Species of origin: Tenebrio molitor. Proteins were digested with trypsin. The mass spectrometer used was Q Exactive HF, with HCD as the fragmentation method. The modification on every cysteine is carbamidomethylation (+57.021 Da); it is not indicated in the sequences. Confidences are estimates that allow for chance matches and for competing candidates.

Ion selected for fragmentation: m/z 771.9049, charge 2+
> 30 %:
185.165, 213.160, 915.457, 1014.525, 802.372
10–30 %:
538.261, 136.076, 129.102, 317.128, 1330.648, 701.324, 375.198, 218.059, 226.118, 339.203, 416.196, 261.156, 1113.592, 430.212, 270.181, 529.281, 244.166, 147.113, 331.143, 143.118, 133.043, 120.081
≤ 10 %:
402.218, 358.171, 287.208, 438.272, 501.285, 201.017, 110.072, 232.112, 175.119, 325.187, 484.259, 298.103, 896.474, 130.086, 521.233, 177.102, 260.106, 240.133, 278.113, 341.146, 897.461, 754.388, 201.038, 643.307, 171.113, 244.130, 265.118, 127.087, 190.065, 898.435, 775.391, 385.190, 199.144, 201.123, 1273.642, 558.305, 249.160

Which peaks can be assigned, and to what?
m/z 147.113: y1
m/z 261.156: y2
m/z 375.198: y3
m/z 538.261: y4
m/z 701.324: y5
m/z 802.372: y6
m/z 915.457: y7
m/z 1014.525: y8
m/z 1113.592: y9
m/z 1330.648: y11
m/z 213.160: b2
m/z 270.181: b3
m/z 430.212: b4
m/z 529.281: b5
m/z 129.102: y1-H2O
m/z 130.086: y1-NH3
m/z 244.130: y2-NH3
m/z 358.171: y3-NH3
m/z 521.233: y4-NH3
m/z 898.435: y7-NH3
m/z 185.165: a2
m/z 402.218: a4
m/z 501.285: a5
m/z 143.118: IG-CO internal
m/z 171.113: IG internal
m/z 190.065: GC-CO internal
m/z 199.144: VV internal
m/z 218.059: GC internal
m/z 232.112: CV-CO internal
m/z 260.106: CV internal
m/z 265.118: TY internal
m/z 278.113: YN internal
m/z 317.128: GCV internal
m/z 331.143: IGC internal
m/z 416.196: GCVV internal
m/z 133.043: C(cam) immonium
m/z 136.076: Y immonium

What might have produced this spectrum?
VIGCVVLTYYNNK (0.99)